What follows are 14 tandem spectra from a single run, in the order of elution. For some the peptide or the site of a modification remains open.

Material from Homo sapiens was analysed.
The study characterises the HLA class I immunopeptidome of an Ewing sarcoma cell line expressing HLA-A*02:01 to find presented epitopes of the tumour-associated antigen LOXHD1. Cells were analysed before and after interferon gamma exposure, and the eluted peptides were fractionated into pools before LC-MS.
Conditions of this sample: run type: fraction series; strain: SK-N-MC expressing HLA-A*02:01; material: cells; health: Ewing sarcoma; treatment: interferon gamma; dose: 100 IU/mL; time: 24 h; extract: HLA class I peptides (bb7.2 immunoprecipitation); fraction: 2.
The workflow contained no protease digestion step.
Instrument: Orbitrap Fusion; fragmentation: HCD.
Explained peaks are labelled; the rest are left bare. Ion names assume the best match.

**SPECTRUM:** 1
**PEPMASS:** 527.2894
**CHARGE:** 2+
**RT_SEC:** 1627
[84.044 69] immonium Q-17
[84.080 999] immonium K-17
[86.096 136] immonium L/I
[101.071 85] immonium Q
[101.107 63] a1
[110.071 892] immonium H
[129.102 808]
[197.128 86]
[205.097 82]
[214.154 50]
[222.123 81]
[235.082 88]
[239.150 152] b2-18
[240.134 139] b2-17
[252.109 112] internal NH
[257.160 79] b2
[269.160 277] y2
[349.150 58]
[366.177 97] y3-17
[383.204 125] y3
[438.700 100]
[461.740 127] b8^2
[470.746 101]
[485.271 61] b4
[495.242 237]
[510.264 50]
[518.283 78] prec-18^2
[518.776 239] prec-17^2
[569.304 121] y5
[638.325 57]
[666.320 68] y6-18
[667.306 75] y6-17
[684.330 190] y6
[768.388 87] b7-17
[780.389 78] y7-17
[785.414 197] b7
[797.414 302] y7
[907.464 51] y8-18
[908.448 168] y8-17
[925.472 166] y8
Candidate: KQIDSVNHI [0.99]
Matched intensity: 74% | Order taken from the database: S5-V6

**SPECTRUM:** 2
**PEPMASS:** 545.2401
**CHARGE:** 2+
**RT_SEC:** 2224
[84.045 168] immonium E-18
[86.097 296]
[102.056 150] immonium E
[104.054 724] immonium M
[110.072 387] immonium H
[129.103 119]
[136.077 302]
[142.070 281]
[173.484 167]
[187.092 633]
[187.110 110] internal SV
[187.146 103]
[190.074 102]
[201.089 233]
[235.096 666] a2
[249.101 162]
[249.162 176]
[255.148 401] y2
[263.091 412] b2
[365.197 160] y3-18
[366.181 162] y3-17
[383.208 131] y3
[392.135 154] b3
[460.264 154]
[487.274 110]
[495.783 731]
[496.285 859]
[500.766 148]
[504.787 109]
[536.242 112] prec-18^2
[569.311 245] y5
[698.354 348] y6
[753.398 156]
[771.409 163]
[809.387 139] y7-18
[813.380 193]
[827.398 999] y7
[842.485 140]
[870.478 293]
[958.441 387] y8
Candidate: MMEESVQHV [0.99]
Matched intensity: 51% | Order taken from the database: S5-V6, H8-V9

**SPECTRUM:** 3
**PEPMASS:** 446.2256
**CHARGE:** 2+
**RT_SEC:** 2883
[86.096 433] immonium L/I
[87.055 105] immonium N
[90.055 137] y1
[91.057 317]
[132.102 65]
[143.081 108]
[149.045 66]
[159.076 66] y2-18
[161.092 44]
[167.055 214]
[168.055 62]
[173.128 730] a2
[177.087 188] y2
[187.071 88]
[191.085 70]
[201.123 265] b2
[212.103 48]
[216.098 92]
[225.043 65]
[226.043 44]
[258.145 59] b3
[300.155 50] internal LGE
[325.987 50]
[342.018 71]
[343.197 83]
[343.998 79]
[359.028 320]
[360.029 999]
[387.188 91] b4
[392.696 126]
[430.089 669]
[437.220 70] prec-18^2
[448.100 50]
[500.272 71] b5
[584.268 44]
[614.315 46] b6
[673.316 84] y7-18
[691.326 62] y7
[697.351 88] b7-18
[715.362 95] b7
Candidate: SLGEINTSA [0.99]
Matched intensity: 41% | Order taken from the database: S1-L2

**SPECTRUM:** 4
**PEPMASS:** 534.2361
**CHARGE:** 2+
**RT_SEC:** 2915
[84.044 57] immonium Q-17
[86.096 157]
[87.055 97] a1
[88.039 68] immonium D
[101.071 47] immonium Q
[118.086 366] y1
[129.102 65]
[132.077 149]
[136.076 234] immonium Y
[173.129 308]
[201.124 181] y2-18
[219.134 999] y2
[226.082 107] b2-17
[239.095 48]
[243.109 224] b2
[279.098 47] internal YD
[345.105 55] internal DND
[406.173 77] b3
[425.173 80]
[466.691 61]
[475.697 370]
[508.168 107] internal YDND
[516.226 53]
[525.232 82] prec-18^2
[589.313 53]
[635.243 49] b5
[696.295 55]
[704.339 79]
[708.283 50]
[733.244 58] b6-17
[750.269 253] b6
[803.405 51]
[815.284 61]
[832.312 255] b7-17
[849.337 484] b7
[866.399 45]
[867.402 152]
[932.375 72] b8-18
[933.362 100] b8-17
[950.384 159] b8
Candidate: NQYDNDVTV [0.99]
Matched intensity: 69% | Order taken from the database: N1-Q2, D4-N5

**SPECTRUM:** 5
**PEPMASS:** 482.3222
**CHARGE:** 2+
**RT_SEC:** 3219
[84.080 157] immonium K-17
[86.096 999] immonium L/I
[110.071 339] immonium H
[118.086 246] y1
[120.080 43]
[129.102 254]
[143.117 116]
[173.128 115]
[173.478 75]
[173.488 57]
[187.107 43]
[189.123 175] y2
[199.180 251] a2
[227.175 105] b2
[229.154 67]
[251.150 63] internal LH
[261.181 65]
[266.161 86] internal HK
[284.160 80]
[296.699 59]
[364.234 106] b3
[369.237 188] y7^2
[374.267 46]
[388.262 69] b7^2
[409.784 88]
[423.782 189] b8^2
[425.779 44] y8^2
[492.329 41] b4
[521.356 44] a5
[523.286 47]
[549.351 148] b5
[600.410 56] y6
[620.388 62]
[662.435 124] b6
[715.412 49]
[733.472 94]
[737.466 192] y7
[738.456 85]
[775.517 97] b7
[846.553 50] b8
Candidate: LLHKGILAV [0.99]
Matched intensity: 72% | Order taken from the database: none

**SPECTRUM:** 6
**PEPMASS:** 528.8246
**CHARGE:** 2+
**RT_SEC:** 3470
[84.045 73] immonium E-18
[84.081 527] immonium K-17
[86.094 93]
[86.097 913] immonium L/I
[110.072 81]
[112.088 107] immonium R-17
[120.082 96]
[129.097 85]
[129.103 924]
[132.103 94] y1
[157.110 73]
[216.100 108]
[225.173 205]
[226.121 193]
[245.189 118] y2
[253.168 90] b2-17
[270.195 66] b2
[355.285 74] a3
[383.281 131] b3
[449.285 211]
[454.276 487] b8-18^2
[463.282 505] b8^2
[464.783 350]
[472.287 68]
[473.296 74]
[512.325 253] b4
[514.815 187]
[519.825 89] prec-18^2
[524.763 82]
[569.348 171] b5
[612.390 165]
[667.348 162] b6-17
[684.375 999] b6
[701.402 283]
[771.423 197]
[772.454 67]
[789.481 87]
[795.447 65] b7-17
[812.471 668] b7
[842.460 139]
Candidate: RLLEGDKLL [0.99]
Matched intensity: 60% | Order taken from the database: R1-L2

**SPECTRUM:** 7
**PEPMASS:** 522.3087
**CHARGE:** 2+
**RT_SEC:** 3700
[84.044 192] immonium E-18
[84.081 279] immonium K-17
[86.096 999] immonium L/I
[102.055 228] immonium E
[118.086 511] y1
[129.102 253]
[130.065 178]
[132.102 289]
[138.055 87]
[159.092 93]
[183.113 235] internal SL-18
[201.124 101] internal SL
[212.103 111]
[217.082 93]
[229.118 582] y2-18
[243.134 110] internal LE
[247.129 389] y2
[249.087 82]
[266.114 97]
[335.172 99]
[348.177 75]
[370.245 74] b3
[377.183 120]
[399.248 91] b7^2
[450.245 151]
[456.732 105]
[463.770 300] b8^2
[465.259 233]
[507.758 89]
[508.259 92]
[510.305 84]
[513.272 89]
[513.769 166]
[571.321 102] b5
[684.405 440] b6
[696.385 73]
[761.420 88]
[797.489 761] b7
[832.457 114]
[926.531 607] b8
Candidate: KLQNSLLEV [0.98]
Matched intensity: 68% | Order taken from the database: K1-Q3, N4-S5
Likely also present: NPAKVWTDL (2+, m/z 522.28): y1 132.102, b2 212.103, y3 348.177, b5 510.305, b6 696.385, y6 761.420, y7 832.457

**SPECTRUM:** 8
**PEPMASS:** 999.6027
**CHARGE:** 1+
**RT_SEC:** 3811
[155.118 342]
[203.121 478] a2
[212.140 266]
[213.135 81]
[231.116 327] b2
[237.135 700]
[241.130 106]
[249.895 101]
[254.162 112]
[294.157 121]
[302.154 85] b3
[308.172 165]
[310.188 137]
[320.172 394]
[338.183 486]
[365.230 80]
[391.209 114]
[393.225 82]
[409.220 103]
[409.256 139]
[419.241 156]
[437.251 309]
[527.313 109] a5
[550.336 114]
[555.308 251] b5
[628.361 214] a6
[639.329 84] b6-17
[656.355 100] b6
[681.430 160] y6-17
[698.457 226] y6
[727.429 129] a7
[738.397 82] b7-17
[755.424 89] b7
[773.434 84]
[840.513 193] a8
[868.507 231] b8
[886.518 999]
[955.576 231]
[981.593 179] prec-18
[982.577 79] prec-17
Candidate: VMAPRTVLL [0.99]
Matched intensity: 36% | Order taken from the database: V1-M2, P4-R5

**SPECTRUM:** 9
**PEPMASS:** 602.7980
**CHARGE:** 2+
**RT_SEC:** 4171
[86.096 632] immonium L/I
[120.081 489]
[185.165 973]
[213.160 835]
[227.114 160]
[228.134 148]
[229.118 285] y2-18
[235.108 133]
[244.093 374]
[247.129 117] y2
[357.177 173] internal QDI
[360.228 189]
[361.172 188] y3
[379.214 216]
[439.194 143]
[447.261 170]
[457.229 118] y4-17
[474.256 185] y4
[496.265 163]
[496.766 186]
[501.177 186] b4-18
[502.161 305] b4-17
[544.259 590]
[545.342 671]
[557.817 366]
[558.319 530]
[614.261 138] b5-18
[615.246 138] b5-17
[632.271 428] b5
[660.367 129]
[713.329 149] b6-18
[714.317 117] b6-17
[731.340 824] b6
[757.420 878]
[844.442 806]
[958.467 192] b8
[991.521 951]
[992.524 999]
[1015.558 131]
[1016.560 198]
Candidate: QM(ox)QDIVLNEV [0.90]
Matched intensity: 29% | Order taken from the database: Q1-I5, E9-V10
Likely also present: VLFSPDSRIVA (2+, m/z 602.34): b2 213.160, b3 360.228, b4 447.261, y5 545.342, y6 660.367, y7 757.420, y9 991.521, b9 1015.558

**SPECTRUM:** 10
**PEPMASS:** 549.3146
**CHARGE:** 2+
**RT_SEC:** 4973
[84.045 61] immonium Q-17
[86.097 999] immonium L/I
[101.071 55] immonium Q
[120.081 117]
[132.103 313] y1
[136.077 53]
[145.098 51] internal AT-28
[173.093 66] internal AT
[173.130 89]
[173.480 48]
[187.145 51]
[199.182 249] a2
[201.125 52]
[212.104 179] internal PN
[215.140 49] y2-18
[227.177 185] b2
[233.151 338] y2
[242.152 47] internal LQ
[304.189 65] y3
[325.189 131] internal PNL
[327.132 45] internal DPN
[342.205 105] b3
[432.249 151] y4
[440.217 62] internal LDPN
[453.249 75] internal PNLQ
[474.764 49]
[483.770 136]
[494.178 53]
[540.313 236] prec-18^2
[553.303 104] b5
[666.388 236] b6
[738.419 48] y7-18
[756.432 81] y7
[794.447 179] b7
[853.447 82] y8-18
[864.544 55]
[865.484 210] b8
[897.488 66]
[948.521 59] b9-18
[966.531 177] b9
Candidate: ILDPNLQATL [0.99]
Matched intensity: 86% | Order taken from the database: P4-N5

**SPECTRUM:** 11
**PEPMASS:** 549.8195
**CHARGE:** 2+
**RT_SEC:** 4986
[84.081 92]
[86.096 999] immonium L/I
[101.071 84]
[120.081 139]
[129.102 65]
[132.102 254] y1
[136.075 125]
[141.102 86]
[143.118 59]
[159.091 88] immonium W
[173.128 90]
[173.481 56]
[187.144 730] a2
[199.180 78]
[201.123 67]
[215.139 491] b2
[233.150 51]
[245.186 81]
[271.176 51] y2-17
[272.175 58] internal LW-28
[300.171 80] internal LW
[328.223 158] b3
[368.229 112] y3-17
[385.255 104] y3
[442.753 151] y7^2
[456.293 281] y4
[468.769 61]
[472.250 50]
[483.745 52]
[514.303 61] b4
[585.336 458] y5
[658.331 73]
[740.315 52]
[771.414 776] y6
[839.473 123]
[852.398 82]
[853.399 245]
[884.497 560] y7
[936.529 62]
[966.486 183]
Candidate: TLLWEAPRL [0.99]
Matched intensity: 72% | Order taken from the database: T1-L2, P7-R8

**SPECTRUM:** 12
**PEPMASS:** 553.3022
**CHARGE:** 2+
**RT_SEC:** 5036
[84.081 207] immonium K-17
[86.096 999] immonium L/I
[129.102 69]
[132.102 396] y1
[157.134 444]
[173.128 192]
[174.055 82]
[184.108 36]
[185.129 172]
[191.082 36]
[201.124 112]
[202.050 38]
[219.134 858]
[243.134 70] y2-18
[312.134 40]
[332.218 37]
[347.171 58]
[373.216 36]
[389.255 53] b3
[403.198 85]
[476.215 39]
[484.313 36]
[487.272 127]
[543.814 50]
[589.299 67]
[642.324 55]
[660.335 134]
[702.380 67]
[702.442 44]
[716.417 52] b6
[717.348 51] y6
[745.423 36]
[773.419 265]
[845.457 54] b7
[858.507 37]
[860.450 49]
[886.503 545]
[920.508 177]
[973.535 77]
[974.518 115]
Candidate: KLFPMVEEI [0.98]
Matched intensity: 31% | Order taken from the database: K1-F3, P4-V6

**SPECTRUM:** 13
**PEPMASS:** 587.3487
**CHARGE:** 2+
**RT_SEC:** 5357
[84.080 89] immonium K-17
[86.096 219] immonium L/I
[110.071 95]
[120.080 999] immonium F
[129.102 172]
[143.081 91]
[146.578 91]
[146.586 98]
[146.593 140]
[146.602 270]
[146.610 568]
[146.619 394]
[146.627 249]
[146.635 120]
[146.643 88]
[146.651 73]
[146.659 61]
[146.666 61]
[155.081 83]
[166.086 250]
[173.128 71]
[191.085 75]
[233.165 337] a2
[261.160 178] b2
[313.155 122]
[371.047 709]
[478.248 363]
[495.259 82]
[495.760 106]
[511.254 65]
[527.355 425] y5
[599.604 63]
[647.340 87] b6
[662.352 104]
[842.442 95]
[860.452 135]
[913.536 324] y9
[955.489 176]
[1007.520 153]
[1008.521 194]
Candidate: FLSDAIPGLKI [0.60]

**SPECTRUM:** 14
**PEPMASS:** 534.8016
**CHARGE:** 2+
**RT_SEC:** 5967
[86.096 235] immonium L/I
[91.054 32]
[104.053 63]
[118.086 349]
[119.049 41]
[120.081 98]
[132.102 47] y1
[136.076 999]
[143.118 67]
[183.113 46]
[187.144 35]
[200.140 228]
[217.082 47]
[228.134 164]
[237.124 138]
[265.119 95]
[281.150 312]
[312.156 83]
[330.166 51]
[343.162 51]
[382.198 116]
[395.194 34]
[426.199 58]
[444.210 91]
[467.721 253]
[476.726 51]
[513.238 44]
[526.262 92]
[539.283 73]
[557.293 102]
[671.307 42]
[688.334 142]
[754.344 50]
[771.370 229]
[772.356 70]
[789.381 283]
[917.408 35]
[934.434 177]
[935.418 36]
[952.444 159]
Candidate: (pyro)-QLNEVIEKL [0.45]; or DLTVQVPPSI [0.20]
Another sequence also explains some of the peaks.
Likely also present: NLDTLMTYV (2+, m/z 535.27): y1 118.086, b2 228.134, y2 281.150, b3 343.162, y3 382.198, b4 444.210, y4 513.238, b5 557.293, b6 688.334, b7 789.381, b8 952.444